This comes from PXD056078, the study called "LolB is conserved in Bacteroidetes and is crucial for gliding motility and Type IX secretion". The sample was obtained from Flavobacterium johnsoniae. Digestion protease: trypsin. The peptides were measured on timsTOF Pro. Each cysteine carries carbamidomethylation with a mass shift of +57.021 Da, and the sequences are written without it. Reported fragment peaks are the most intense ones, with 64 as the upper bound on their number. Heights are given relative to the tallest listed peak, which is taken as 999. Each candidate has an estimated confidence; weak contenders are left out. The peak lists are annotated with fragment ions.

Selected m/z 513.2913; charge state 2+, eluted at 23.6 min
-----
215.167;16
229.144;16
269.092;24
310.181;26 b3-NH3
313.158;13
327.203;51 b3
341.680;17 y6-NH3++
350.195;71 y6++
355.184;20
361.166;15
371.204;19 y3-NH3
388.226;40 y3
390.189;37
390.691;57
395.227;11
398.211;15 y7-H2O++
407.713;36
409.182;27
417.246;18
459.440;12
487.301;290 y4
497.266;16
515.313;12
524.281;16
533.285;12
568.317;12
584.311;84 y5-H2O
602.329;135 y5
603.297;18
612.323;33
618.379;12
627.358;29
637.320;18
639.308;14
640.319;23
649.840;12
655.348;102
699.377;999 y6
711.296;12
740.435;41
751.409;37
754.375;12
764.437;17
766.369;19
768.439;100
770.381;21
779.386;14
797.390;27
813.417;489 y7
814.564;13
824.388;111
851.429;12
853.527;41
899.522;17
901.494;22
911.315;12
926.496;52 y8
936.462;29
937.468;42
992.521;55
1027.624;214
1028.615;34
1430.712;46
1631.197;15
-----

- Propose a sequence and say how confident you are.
  VLNPDVNVR
Estimated probability: 99%
Other possibilities: none found

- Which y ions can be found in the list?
  y3, y4, y5, y6, y7 and y8.

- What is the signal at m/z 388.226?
  m/z: 388.226 | Ion: y3 | Description: the last 3 residues (NVR), charge 1+